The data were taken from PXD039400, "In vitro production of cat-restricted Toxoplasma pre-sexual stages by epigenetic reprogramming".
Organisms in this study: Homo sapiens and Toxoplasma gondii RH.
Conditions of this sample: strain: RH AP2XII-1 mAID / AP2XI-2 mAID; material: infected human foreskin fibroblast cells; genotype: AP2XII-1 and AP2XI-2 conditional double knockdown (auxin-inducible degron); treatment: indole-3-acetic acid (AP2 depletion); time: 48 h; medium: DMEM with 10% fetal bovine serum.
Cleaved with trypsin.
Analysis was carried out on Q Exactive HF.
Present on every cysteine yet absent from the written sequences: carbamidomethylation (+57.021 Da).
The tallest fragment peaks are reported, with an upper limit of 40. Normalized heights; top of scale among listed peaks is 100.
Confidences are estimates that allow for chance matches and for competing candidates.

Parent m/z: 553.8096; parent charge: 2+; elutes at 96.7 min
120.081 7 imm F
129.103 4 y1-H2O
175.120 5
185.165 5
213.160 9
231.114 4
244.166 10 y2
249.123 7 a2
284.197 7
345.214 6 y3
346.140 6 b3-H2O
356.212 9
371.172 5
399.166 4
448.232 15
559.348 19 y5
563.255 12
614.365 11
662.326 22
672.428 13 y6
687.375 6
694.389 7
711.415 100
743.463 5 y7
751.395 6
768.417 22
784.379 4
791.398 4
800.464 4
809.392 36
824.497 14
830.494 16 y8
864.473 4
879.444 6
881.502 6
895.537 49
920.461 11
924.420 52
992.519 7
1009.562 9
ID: EFSAITLTPK
Confidence in the match: very high
Modifications: none
Chemical formula: C51H83N11O16
Protein match: 5'-nucleotidase, C-terminal domain-containing protein (BN1205_037480, B6KST4)
Position in protein: 336-345
Organism: Toxoplasma gondii
Measured neutral mass: 1105.605 Da
Probably mixed in: VLALPPQTLR/2 at m/z 554.35, with y1 at 175.12; b2 at 213.16; b3 at 284.20; y5 at 614.37; y6 at 711.42; y7 at 824.50; y8 at 895.54